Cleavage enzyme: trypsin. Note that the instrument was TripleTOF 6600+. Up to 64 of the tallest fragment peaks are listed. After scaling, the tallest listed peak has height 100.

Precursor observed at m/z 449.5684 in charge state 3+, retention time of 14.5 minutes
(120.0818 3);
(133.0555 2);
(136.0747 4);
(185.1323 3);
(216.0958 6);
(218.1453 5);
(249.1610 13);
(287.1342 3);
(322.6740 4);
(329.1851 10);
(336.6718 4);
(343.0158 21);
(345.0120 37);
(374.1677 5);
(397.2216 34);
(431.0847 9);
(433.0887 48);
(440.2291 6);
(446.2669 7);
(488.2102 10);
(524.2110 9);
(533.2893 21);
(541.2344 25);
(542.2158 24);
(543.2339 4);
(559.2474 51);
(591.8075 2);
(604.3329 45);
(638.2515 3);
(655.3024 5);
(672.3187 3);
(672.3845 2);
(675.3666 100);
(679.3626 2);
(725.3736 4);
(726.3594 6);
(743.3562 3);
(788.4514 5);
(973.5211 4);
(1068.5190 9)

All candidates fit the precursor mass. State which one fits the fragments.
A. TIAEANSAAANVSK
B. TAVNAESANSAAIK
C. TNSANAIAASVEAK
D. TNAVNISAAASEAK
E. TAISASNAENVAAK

Which one? C, TNSANAIAASVEAK. The b and y ion matches total 0 for A, 0 for B, 12 for C, 2 for D and 0 for E.

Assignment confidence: 99%
Assignments: 216.0958 (b2), 329.1851 (y3-H2O), 374.1677 (b4), 446.2669 (y4), 488.2102 (b5), 533.2893 (y5), 541.2344 (b6-H2O), 542.2158 (b6-NH3), 559.2474 (b6), 604.3329 (y6), 655.3024 (b7-NH3), 672.3187 (b7), 675.3666 (y7), 743.3562 (b8), 788.4514 (y8), 973.5211 (y10)